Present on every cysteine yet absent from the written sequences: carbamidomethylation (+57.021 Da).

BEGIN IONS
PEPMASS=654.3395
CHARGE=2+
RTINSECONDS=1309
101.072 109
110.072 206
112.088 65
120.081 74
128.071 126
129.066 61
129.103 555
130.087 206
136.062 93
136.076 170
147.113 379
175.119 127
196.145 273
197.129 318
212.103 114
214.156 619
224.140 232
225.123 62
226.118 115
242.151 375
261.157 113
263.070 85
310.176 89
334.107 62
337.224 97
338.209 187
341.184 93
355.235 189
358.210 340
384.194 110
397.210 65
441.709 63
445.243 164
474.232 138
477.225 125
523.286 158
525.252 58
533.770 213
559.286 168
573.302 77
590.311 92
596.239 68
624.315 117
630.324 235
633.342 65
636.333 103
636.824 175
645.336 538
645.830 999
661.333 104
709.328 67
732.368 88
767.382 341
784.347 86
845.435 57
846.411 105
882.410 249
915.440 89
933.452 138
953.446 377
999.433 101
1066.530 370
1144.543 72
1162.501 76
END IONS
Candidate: QLLADHANSPNK, probability 99%
PTMs: none | Precursor mass error: +1.1 ppm | Matched intensity: 75% | Backbone bonds with an ion: 11 of 11 | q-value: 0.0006 | Protein match: Trifunctional enzyme subunit alpha, mitochondrial (HADHA, P40939) | Organism: Homo sapiens | Specificity: one end was not made by the enzyme | Order not shown by the fragments: none
Interpreted peaks: {"101.07": "a1", "110.07": "imm(H)", "129.10": "y1-H2O", "130.09": "y1-NH3", "147.11": "y1", "212.10": "int. PN", "214.16": "a2", "224.14": "b2-H2O", "225.12": "b2-NH3", "242.15": "b2", "261.16": "y2", "337.22": "b3-H2O", "338.21": "b3-NH3", "341.18": "y3-NH3", "355.24": "b3", "358.21": "y3", "384.19": "y7++", "441.71": "y8++", "445.24": "y4", "477.23": "y9++", "523.29": "b5-H2O", "525.25": "y10-NH3++", "533.77": "y10++", "559.29": "y5", "590.31": "y11++", "630.32": "y6", "645.34": "precursor-H2O++", "645.83": "precursor-NH3++", "661.33": "b6-NH3", "732.37": "b7-NH3", "767.38": "y7", "845.44": "b8-H2O", "846.41": "b8-NH3", "882.41": "y8", "933.45": "b9-NH3", "953.45": "y9", "1066.53": "y10", "1144.54": "b11-NH3"}

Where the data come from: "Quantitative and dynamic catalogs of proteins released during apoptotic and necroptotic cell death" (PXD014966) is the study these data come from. Taxon: Homo sapiens. The sample: time: 7 h; method: label-free. Digestion of the proteins employed trypsin. Which fragmentation method? HCD.